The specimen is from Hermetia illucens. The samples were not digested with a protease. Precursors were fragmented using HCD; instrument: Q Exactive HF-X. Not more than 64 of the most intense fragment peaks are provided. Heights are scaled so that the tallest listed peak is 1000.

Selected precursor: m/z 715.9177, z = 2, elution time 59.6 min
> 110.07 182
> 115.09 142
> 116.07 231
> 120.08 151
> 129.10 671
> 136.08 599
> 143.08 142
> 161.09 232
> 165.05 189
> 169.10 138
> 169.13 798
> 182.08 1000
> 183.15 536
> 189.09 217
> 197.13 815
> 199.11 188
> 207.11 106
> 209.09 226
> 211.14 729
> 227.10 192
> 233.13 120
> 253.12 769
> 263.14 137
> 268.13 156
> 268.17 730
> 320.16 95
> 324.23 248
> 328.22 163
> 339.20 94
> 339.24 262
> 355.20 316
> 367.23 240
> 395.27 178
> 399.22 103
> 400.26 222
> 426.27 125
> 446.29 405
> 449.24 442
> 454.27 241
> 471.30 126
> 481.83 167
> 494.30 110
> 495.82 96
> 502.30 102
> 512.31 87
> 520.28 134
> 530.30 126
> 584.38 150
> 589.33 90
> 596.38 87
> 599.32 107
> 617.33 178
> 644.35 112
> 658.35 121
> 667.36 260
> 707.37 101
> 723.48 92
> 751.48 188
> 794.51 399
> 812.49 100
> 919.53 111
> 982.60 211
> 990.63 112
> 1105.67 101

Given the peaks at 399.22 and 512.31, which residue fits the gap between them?
The interval measures 113.09 and matches leucine or isoleucine (L/I), residue mass 113.08.

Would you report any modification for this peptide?
None to report.

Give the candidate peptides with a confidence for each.
STPLLAKTVAPVAY
Estimated confidence: 0.99

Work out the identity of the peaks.
136.08 (imm. Y), 161.09 (a2), 182.08 (y1), 189.09 (b2), 253.12 (y2), 268.13 (b3-H2O), 268.17 (VAP internal), 324.23 (PLL internal), 339.20 (APVA internal), 367.23 (VAPV internal), 395.27 (PLLA internal), 399.22 (b4), 400.26 (AKTV internal), 449.24 (y4), 494.30 (b5-H2O), 512.31 (b5), 520.28 (y5), 812.49 (b8), 919.53 (y9), 982.60 (b10)